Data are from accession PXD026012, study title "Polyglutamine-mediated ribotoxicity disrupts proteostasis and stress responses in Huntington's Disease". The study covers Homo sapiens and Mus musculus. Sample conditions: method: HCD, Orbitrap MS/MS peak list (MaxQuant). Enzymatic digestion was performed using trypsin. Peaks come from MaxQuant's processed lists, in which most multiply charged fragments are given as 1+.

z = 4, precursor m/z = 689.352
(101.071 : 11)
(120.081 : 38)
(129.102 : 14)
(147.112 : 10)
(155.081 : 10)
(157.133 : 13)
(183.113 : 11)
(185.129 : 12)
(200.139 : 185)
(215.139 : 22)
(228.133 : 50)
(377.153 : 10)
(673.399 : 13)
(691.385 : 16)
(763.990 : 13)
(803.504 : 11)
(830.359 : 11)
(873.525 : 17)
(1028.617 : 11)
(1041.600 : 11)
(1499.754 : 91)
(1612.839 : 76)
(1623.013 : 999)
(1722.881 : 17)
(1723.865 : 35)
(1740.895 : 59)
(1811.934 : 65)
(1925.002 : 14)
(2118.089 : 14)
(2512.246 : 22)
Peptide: EIGPNDGFLAQLC[Carbamidomethyl]QLNDRLAK[Crotonyl]EGK (30%); alternatively something unlisted (70%)
Observed mass: 2753.379 Da
Assignments: {"y(1) +K": 147.112, "y(12)": 1499.754, "y(13) +L": 1612.839, "y(14) +Q": 1740.895, "y(15) +A": 1811.934, "y(16) +L": 1925.002, "y(22)": 2512.246, "b(8)": 830.359, "y(1)-H2O": 129.102, "y(14)-H2O": 1722.881, "y(14)-NH3": 1723.865, "a(2)": 215.139, "immonium Q": 101.071, "immonium F": 120.081}